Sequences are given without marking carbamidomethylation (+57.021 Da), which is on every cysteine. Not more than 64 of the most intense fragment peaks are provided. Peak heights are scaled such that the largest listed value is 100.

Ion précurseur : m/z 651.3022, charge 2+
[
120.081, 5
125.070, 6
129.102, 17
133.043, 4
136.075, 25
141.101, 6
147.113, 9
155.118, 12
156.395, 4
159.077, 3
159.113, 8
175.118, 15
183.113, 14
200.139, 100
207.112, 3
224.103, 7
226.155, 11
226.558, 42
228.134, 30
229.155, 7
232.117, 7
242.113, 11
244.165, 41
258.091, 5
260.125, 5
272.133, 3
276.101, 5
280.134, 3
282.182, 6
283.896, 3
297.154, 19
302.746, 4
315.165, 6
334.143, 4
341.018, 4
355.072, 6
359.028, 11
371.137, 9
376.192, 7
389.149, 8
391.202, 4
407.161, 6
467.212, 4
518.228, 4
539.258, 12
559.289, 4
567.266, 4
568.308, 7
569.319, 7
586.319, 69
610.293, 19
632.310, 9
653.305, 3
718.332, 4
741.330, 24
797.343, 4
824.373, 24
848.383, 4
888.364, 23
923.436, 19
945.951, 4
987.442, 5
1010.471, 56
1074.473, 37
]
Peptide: NISVM(+15.99)MAYSNR (confidence 0.98)
PTMs: oxidation on M5 | Molecular formula: C53H88N16O18S2 | Explained intensity: 50% | Cleavages seen: 8 of 10 | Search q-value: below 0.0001 | Protein match: Glucose-6-phosphate isomerase (pgi, H9UDI4) | Protein positions: 258-268 | Organism: Fervidobacterium pennivorans | Order not shown by the fragments: N1-I2, S9-N10
Assignments:
- 175.118: y1
- 376.192: y3
- 539.258: y4
- 610.293: y5
- 741.330: y6
- 888.364: y7
- 987.442: y8
- 1074.473: y9
- 228.134: b2
- 315.165: b3
- 272.133: y2-NH3
- 824.373: y7-CH4SO
- 923.436: y8-CH4SO
- 1010.471: y9-CH4SO
- 297.154: b3-H2O
- 200.139: a2
- 334.143: int. SVM(+15.99)
- 136.075: Y immonium

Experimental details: Derived from Fervidobacterium pennivorans DSM 9078. Experimental condition: strain: DSM 9078; genome: CP003260. The proteins had been digested by trypsin. The mass spectrometer was Orbitrap Exploris 480.